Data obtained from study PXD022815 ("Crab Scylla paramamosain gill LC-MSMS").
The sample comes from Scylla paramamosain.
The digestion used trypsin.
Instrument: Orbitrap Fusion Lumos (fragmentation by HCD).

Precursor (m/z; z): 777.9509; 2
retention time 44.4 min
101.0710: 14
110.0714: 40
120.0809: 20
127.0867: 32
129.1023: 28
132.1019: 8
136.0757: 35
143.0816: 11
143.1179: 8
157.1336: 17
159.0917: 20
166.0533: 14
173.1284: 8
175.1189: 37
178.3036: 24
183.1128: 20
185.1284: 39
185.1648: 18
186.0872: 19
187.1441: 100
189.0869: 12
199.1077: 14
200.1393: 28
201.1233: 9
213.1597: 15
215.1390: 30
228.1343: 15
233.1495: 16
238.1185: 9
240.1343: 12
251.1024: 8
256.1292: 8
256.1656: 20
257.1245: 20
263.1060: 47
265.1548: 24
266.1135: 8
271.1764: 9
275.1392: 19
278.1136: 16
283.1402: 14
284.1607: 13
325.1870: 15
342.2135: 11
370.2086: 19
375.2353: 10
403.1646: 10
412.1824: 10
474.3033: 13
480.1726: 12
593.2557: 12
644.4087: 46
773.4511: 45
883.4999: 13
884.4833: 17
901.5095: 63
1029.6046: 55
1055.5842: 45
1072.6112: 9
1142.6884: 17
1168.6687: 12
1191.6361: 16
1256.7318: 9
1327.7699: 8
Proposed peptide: IAANIK(carb)QEGLSVLR
Posterior probability: 90%
Modified residues: carbamylation on K6
Elemental formula: C67H119N21O21
Calculated monoisotopic mass: 1553.8889 Da
Bonds covered: 9 of 13
Protein: Uncharacterized protein (O3P69_014359, A0AAW0TDI3)
Residues: 661-674
Protein's organism: Scylla paramamosain
Neutral mass: 1553.887 Da
Order not fixed by the main ion series: I1-A2, G9-L10, S11-L13
Labelled peaks: {"101.0710": "imm. Q", "157.1336": "a2", "175.1189": "y1", "185.1284": "b2", "256.1656": "b3", "257.1245": "int(AAN)", "271.1764": "y2-NH3", "342.2135": "a4", "370.2086": "b4", "474.3033": "y4", "644.4087": "y6", "773.4511": "y7", "883.4999": "y8-H2O", "884.4833": "y8-NH3", "901.5095": "y8", "1055.5842": "y9-NH3", "1072.6112": "y9", "1168.6687": "y10-NH3"}